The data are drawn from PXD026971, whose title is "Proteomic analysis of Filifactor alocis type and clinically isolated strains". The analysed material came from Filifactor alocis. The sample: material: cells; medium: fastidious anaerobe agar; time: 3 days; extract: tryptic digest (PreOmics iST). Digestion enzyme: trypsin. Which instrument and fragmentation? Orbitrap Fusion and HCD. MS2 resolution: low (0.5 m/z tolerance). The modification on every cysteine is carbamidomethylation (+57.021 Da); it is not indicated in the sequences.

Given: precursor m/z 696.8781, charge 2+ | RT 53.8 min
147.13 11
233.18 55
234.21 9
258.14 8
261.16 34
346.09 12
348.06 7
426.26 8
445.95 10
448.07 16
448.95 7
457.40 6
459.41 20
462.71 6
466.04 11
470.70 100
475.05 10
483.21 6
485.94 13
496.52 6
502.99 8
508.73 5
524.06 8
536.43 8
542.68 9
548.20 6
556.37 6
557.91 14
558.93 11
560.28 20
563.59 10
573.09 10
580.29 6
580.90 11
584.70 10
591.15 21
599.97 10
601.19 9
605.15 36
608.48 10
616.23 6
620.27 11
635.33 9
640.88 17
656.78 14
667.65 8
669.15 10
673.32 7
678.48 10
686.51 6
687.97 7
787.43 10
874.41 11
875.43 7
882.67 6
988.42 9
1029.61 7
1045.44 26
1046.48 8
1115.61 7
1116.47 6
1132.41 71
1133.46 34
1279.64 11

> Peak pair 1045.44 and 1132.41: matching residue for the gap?
Subtraction gives 86.97, which matches the residue mass of serine (S) (87.03).

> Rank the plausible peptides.
IFSGNSNITLAQK, probability 99%

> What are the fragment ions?
1132.41 y11; 233.18 a2; 1133.46 y11+i; 261.16 b2; 1045.44 y10; 560.28 y5; 459.41 y4; 557.91 y11-H2O^2; 485.94 y9-H2O^2; 346.09 y3; 147.13 y1; 874.41 y8; 1279.64 y12; 787.43 y7; 988.42 y9; 1046.48 y10+i; 258.14 y2-NH3; 687.97 p-H2O^2; 348.06 b3; 673.32 y6; 875.43 y8+i; 1115.61 y11-NH3; 1029.61 b10-H2O; 1116.47 y11-NH3+i